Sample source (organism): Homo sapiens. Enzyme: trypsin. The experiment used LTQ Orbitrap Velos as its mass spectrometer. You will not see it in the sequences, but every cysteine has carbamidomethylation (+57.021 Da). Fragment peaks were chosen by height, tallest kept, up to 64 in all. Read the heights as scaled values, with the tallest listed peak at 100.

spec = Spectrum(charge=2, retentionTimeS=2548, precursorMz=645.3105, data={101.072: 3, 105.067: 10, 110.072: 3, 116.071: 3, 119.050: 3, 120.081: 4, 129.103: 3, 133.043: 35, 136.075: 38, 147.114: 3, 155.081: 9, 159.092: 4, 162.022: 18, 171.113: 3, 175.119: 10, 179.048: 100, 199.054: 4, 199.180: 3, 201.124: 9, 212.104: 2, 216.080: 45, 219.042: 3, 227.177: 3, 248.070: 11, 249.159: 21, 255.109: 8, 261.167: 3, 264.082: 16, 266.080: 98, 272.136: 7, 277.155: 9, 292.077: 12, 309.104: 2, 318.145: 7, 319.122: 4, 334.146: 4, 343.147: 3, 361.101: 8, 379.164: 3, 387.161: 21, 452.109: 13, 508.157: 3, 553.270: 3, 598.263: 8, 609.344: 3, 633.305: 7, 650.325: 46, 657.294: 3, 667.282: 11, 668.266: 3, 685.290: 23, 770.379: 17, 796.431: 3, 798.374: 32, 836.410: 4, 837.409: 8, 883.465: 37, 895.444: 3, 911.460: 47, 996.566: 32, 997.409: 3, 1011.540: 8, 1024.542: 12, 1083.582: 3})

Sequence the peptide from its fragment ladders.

The precursor's neutral mass is 1288.606 Da, given m/z 645.3105 and charge 2+.

y ladder, read from the C-terminal end, beginning with water plus a proton (19.018):
y1 179.048: +160.030 = C(+57.02)
y2 266.080: +87.032 = S
y3 379.164: +113.084 = L/I
From the last y ion to the intact peptide (MH+): 910.45 = a stretch of undetermined residues

b ladder (N-terminus first), start = proton (1.007):
b2 272.136: +271.129 = possibly D + R
b3 387.161: +115.025 = D
b5 598.263: +211.102 = possibly N + P
b6 685.290: +87.027 = S
b7 798.374: +113.084 = L/I
b8 911.460: +113.086 = L/I
b9 1024.542: +113.082 = L/I
Remainder from the last b ion to MH+ minus water: 247.06 = possibly C(+57.02) + S

Partial sequence: <271.129>D<211.102>SLLLSC. Read L as L or I.

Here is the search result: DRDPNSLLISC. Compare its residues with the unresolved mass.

DR weighs 271.128, for the gap of 271.129.
PN weighs 211.096, for the gap of 211.102.
Whole peptide: calculated 1288.608 Da, measured 1288.606.

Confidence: 0.99
Peaks accounted for: 133.04: imm. C(cam), 179.05: y_1, 199.18: LL-CO internal, 201.12: SL internal, 212.10: PN internal, 227.18: LL internal, 248.07: y_2-H2O, 255.11: b_2-NH3, 266.08: y_2, 272.14: b_2, 334.15: b_6-H2O²⁺, 343.15: b_6²⁺, 379.16: y_3, 387.16: b_3, 598.26: b_5, 657.29: a_6, 667.28: b_6-H2O, 668.27: b_6-NH3, 685.29: b_6, 770.38: a_7, 798.37: b_7, 883.47: a_8, 911.46: b_8, 1024.54: b_9